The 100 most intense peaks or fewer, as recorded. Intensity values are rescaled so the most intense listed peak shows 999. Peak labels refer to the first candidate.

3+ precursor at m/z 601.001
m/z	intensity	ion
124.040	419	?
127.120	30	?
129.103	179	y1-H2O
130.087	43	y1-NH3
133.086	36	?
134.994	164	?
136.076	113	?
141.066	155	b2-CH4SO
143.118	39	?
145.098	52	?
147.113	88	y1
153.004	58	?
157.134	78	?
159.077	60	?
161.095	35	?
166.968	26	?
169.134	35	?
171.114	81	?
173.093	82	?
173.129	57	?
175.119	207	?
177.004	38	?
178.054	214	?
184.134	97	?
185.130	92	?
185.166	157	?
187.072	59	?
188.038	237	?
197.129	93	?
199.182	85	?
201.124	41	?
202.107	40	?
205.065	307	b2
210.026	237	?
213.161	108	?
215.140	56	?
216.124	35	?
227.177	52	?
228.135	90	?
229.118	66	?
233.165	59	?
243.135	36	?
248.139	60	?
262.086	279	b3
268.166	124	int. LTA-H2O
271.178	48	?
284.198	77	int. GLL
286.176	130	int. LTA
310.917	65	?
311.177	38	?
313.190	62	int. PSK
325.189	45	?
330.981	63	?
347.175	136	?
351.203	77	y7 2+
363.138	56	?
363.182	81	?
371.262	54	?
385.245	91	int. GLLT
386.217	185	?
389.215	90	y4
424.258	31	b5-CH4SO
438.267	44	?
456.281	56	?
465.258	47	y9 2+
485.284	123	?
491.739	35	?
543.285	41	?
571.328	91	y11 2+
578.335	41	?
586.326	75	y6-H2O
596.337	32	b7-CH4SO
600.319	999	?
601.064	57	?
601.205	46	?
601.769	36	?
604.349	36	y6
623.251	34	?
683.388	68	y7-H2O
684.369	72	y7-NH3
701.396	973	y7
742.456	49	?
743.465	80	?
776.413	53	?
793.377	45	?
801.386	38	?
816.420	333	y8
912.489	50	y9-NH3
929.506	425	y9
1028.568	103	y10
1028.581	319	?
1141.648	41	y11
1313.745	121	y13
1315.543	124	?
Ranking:
1. GM[Oxidation]GLLTAIVIDPSKANGK	0.99
Modified residues: oxidation on M2
Calculated mass: 1799.9815 Da
Share of listed intensity explained: 39%
Organism: Saccharomyces cerevisiae

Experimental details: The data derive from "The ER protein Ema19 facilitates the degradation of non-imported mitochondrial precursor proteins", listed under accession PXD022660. Species in the dataset: Chlamydomonas reinhardtii and Saccharomyces cerevisiae. Conditions of this sample: material: cell lysate; medium: full medium with 2% glucose; extract: GFP-Trap co-immunoprecipitation, on-bead tryptic digest. Digestion enzyme: trypsin. The measurements were made on Q Exactive HF. Fragment peaks have been charge-reduced to 1+ wherever their charge could be determined.